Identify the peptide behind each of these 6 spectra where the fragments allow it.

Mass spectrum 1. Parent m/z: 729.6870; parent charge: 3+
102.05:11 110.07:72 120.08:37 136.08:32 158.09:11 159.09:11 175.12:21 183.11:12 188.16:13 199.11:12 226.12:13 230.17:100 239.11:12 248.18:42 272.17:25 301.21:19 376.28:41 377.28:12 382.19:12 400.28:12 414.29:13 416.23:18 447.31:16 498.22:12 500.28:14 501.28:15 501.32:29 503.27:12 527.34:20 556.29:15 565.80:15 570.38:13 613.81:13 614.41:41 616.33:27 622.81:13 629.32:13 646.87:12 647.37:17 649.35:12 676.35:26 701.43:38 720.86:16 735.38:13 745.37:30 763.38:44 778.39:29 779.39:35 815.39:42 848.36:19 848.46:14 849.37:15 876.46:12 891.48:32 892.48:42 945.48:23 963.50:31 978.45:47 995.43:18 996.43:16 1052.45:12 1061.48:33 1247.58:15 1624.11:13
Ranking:
1. (tmt)-EGPYSISVM(ox)YGEEEVPR (90%)
Modified residues: a TMT 6/10/11-plex tag on the N-terminus and oxidation on M9 | Calculated mass: 2186.0404 Da | Matched intensity: 30% | Bond coverage: 11 of 16 | Residues the ladder does not order: E1-G2, P3-Y4, V8-M9, G11-E12, E14-V15
Matched peaks:
102.05 11 unknown
110.07 72 unknown
120.08 37 unknown
136.08 32 imm. Y
158.09 11 y1-NH3
159.09 11 unknown
175.12 21 y1
183.11 12 unknown
188.16 13 unknown
199.11 12 unknown
226.12 13 unknown
230.17 100 unknown
239.11 12 unknown
248.18 42 unknown
272.17 25 y2
301.21 19 unknown
376.28 41 unknown
377.28 12 unknown
382.19 12 b5²⁺
400.28 12 unknown
414.29 13 unknown
416.23 18 b2
447.31 16 unknown
498.22 12 unknown
500.28 14 y4
501.28 15 unknown
501.32 29 unknown
503.27 12 unknown
527.34 20 unknown
556.29 15 unknown
565.80 15 unknown
570.38 13 unknown
613.81 13 unknown
614.41 41 unknown
616.33 27 unknown
622.81 13 unknown
629.32 13 y5
646.87 12 unknown
647.37 17 y11-H2O²⁺
649.35 12 unknown
676.35 26 b4
701.43 38 unknown
720.86 16 unknown
735.38 13 a5
745.37 30 b5-H2O
763.38 44 b5
778.39 29 unknown
779.39 35 unknown
815.39 42 y7
848.36 19 unknown
848.46 14 a6
849.37 15 unknown
876.46 12 b6
891.48 32 unknown
892.48 42 unknown
945.48 23 b7-H2O
963.50 31 b7
978.45 47 y8
995.43 18 unknown
996.43 16 unknown
1052.45 12 unknown
1061.48 33 unknown
1247.58 15 unknown
1624.11 13 unknown

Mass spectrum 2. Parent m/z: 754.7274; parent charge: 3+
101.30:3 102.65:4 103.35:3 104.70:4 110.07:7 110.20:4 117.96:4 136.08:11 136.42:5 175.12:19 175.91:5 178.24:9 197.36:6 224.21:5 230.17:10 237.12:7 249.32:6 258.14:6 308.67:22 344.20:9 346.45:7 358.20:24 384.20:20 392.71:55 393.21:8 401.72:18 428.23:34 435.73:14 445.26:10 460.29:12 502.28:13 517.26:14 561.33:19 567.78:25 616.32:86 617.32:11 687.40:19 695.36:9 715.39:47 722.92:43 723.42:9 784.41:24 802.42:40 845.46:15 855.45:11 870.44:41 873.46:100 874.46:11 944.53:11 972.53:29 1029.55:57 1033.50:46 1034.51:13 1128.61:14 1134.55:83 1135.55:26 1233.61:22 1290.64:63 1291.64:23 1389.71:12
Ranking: unassigned

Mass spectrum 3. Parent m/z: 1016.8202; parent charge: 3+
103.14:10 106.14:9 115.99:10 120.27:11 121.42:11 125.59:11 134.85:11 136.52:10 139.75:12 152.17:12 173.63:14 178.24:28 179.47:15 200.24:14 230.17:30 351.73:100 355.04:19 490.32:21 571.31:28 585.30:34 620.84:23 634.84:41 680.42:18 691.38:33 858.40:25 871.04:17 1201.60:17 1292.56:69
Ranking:
1. (tmt)-K(tmt)N(deam)GSYC(cam)VLQMDPSYSPDENEVR isolated at M+1 (65%)
2. none of these (35%)
Matched peaks:
103.14 10 unknown
106.14 9 unknown
115.99 10 unknown
120.27 11 unknown
121.42 11 unknown
125.59 11 unknown
134.85 11 unknown
136.52 10 unknown
139.75 12 unknown
152.17 12 unknown
173.63 14 unknown
178.24 28 unknown
179.47 15 unknown
200.24 14 unknown
230.17 30 unknown
351.73 100 b2²⁺
355.04 19 unknown
490.32 21 unknown
571.31 28 unknown
585.30 34 b6²⁺
620.84 23 unknown
634.84 41 b7²⁺
680.42 18 unknown
691.38 33 b8²⁺
858.40 25 y7
871.04 17 unknown
1201.60 17 b17²⁺
1292.56 69 y11

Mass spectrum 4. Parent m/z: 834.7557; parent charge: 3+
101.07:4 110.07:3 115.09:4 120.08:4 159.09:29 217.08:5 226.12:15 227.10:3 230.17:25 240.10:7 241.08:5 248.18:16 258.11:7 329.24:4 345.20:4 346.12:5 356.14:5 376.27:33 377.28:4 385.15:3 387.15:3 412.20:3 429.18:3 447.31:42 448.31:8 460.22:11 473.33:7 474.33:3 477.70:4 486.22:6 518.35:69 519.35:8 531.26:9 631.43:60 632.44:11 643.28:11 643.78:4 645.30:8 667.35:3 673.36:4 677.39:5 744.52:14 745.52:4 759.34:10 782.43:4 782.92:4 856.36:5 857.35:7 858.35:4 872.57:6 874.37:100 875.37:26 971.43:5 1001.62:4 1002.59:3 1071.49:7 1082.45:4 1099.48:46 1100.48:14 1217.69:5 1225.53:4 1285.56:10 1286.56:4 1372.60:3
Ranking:
1. ALGEEVTRDQADPQC(cam)LFLRQR (40%)
2. none of these (60%)
Matched peaks:
101.07 4 unknown
110.07 3 unknown
115.09 4 unknown
120.08 4 imm. F
159.09 29 unknown
217.08 5 unknown
226.12 15 unknown
227.10 3 unknown
230.17 25 y3²⁺
240.10 7 unknown
241.08 5 unknown
248.18 16 unknown
258.11 7 unknown
329.24 4 unknown
345.20 4 unknown
346.12 5 unknown
356.14 5 unknown
376.27 33 unknown
377.28 4 unknown
385.15 3 unknown
387.15 3 unknown
412.20 3 unknown
429.18 3 unknown
447.31 42 unknown
448.31 8 unknown
460.22 11 unknown
473.33 7 unknown
474.33 3 unknown
477.70 4 unknown
486.22 6 b9²⁺
518.35 69 unknown
519.35 8 unknown
531.26 9 unknown
631.43 60 unknown
632.44 11 unknown
643.28 11 b12²⁺
643.78 4 unknown
645.30 8 unknown
667.35 3 unknown
673.36 4 unknown
677.39 5 unknown
744.52 14 unknown
745.52 4 unknown
759.34 10 unknown
782.43 4 unknown
782.92 4 unknown
856.36 5 b8
857.35 7 unknown
858.35 4 unknown
872.57 6 unknown
874.37 100 unknown
875.37 26 unknown
971.43 5 b9
1001.62 4 unknown
1002.59 3 unknown
1071.49 7 unknown
1082.45 4 unknown
1099.48 46 b10
1100.48 14 unknown
1217.69 5 y9
1225.53 4 unknown
1285.56 10 b12
1286.56 4 b12 isotope
1372.60 3 unknown

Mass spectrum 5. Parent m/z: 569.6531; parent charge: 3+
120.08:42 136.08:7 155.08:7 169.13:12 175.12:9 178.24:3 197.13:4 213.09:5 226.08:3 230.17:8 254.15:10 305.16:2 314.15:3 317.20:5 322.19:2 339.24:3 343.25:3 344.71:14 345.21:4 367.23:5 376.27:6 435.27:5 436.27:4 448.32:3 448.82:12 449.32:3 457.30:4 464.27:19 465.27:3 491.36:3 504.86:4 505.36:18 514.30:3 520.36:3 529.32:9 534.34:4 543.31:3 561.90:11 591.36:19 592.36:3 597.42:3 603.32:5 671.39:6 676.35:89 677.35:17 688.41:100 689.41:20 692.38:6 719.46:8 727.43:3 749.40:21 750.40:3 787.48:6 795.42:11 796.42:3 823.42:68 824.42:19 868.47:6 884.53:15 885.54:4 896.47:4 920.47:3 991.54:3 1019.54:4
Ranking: not identified

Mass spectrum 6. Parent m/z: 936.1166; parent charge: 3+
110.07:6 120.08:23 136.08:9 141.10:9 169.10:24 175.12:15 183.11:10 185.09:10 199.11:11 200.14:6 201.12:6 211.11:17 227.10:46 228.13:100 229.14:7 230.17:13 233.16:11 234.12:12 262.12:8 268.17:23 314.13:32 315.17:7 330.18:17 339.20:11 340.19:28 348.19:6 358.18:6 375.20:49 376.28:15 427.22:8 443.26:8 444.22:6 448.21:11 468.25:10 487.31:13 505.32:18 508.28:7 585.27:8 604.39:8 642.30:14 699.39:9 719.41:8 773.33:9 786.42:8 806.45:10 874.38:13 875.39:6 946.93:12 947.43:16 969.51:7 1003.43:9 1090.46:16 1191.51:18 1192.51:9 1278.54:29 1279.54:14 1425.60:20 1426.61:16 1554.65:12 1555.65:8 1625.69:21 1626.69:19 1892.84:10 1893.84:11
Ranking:
1. (tmt)-AEGM(ox)TAGTEVMNLPLASSPPPSC(cam)SR isolated at M+1 (30%)
2. (tmt)-EEERMVEM(ox)FLEYQNQIC(cam)RR isolated at M+1 (20%)
3. none of these (50%)
More than one peptide fits the precursor and some of the fragments.
Matched peaks (best match):
110.07 6 unknown
120.08 23 unknown
136.08 9 unknown
141.10 9 unknown
169.10 24 unknown
175.12 15 y1
183.11 10 unknown
185.09 10 unknown
199.11 11 unknown
200.14 6 unknown
201.12 6 unknown
211.11 17 unknown
227.10 46 unknown
228.13 100 unknown
229.14 7 unknown
230.17 13 unknown
233.16 11 unknown
234.12 12 unknown
262.12 8 y2
268.17 23 unknown
314.13 32 unknown
315.17 7 unknown
330.18 17 unknown
339.20 11 unknown
340.19 28 unknown
348.19 6 unknown
358.18 6 unknown
375.20 49 unknown
376.28 15 unknown
427.22 8 unknown
443.26 8 unknown
444.22 6 unknown
448.21 11 unknown
468.25 10 unknown
487.31 13 b3
505.32 18 unknown
508.28 7 unknown
585.27 8 unknown
604.39 8 unknown
642.30 14 unknown
699.39 9 unknown
719.41 8 b12²⁺
773.33 9 unknown
786.42 8 unknown
806.45 10 b6
874.38 13 unknown
875.39 6 unknown
946.93 12 unknown
947.43 16 unknown
969.51 7 unknown
1003.43 9 b18²⁺
1090.46 16 unknown
1191.51 18 unknown
1192.51 9 unknown
1278.54 29 unknown
1279.54 14 unknown
1425.60 20 unknown
1426.61 16 unknown
1554.65 12 unknown
1555.65 8 unknown
1625.69 21 unknown
1626.69 19 unknown
1892.84 10 unknown
1893.84 11 unknown

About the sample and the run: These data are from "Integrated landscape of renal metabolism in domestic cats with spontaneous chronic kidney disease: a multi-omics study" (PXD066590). Sample origin: Felis catus. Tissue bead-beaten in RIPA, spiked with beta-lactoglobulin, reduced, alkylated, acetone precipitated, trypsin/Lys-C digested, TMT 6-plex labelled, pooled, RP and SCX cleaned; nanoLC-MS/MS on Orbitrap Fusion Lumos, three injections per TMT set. Protein digestion was performed with trypsin. The mass spectrometer was Orbitrap Fusion Lumos. Expect fragment mass errors of up to 0.5 m/z.